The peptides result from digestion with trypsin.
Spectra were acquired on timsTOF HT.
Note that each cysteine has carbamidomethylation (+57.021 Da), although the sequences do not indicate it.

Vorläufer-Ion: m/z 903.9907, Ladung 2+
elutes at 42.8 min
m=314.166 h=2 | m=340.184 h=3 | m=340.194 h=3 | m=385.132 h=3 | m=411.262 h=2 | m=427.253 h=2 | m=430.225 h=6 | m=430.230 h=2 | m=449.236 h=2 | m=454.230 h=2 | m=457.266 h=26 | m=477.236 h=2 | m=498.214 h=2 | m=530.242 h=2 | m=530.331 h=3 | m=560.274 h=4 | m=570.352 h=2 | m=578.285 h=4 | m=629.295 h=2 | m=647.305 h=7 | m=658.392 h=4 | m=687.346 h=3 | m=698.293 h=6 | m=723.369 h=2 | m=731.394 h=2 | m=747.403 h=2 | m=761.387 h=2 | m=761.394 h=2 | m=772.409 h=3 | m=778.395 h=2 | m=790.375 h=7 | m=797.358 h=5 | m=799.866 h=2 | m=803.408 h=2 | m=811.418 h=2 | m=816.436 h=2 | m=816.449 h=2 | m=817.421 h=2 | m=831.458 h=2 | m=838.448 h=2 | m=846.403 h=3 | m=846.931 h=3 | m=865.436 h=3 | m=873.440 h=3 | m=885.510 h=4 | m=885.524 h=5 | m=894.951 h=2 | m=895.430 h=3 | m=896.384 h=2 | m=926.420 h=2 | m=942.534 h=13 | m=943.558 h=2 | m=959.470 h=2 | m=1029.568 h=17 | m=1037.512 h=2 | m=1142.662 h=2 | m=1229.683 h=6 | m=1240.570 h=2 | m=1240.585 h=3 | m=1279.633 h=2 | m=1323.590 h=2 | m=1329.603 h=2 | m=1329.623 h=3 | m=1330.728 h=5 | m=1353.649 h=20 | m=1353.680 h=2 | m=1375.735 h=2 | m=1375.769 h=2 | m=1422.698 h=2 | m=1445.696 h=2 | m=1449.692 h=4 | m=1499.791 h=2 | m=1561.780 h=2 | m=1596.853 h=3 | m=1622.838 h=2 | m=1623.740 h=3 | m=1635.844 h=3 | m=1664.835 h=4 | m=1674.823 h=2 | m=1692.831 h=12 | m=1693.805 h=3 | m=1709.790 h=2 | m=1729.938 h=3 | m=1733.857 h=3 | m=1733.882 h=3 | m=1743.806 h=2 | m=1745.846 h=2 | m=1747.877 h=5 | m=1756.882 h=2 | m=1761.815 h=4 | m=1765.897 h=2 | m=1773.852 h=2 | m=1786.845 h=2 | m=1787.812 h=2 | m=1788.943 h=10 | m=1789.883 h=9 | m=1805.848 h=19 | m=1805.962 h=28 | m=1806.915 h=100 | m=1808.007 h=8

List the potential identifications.
IAEYTSLSGNIQNLGVK - 0.99

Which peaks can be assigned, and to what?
[(314.166, "b3"), (449.236, "a4"), (477.236, "b4"), (530.331, "y5"), (560.274, "b5-H2O"), (578.285, "b5"), (647.305, "b6-H2O"), (658.392, "y6"), (747.403, "y14++"), (778.395, "b7"), (803.408, "y15-NH3++"), (838.448, "y16-H2O++"), (865.436, "b8"), (885.510, "y8"), (942.534, "y9"), (1029.568, "y10"), (1142.662, "y11"), (1229.683, "y12"), (1330.728, "y13"), (1561.780, "b15"), (1622.838, "y15")]

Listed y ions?
y5, y6, y8, y9, y10, y11, y12, y13, y14 and y15.